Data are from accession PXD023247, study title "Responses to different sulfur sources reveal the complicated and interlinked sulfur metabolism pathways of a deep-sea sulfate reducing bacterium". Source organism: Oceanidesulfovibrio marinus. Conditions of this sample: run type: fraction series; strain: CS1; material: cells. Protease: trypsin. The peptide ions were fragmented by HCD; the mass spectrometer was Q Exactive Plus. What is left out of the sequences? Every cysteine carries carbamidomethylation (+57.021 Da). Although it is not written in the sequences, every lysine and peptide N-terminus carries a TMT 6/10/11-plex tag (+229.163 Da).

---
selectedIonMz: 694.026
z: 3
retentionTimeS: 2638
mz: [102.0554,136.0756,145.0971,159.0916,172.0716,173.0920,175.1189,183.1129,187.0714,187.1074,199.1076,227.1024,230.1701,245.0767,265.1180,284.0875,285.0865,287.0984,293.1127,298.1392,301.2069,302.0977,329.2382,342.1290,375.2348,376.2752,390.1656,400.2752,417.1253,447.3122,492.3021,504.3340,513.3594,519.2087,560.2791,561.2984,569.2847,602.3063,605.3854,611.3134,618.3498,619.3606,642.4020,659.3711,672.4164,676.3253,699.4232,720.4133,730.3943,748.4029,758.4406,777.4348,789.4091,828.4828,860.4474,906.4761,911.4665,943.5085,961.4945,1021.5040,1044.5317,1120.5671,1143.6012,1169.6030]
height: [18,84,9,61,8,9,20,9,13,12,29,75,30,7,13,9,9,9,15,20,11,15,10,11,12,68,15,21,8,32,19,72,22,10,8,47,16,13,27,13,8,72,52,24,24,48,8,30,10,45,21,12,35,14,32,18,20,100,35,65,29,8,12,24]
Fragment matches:
* 102.0554 = immonium E
* 136.0756 = immonium Y
* 159.0916 = immonium W
* 199.1076 = internal PE-CO
* 227.1024 = internal PE
* 230.1701 = whole tag
* 245.0767 = internal EN[Deamidated]
* 265.1180 = internal EY-CO
* 284.0875 = internal EN[Deamidated]G-H2O
* 293.1127 = internal EY
* 301.2069 = b1
* 302.0977 = internal EN[Deamidated]G
* 342.1290 = internal DPE
* 376.2752 = y1
* 390.1656 = internal PEY
* 400.2752 = b2
* 447.3122 = y2
* 504.3340 = y3
* 513.3594 = b3
* 519.2087 = internal PEYE
* 560.2791 = y8-H2O++
* 569.2847 = y8++
* 619.3606 = y4
* 642.4020 = b4
* 730.3943 = y5-H2O
* 748.4029 = y5
* 828.4828 = b5
* 911.4665 = y6
* 943.5085 = b6
* 1169.6030 = b8
Peptide: AVLEWDPEYEN[Deamidated]GAK (confidence 99%)
Modified residues: deamidation on N11 | Monoisotopic mass: 2079.0566 Da | Share of listed intensity explained: 59% | Neutral mass: 2079.056 Da | Order not shown by the fragments: P7-E8